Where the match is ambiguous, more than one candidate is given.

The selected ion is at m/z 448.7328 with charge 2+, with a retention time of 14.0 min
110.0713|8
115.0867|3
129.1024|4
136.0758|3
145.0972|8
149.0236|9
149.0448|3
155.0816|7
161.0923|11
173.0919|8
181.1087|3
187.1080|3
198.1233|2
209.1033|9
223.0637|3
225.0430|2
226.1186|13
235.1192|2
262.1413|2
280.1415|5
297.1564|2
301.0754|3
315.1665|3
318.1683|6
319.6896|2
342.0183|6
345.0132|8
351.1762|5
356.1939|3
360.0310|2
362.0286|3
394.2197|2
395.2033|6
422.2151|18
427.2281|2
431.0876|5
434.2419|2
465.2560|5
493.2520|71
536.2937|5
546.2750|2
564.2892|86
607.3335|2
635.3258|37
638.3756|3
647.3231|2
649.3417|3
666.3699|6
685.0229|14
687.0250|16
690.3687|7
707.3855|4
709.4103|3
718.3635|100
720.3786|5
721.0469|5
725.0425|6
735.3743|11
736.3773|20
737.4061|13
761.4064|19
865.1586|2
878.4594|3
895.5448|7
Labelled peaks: 161.0923 is y2; 209.1033 is b2; 280.1415 is b3; 351.1762 is b4; 422.2151 is b5; 493.2520 is b6; 564.2892 is b7; 736.3773 is b9; 315.1665 is y4-18; 546.2750 is b7-18; 647.3231 is b8-18; 718.3635 is b9-18; 395.2033 is b10-18^2+; 181.1087 is a2; 394.2197 is a5; 465.2560 is a6; 536.2937 is a7; 145.0972 is int AT-28; 155.0816 is int AT-18; 173.0919 is int AT; 110.0713 is Imm-H
Leading candidate: HAAAAAATAAA
Probability: 90%
Also possible: HAAAAAAATAA (5%)
Mods: none
Error: -0.1 ppm
Matched intensity: 60%
Backbone bonds with an ion: 7 of 10
Source protein: Hairy/enhancer-of-split related with YRPW motif protein 2 (HEY2, Q9UBP5)
Protein positions: 265-275
Organism: Homo sapiens
Neutral mass: 895.451 Da

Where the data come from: Sample organism: Homo sapiens. Sample details: material: primary tumor tissue (colon); clinical group: colorectal adenocarcinoma; extract: HLA class I peptides (W6/32 immunoprecipitation). The peptides were not produced by a protease digestion step. Instrument = Orbitrap Ascend.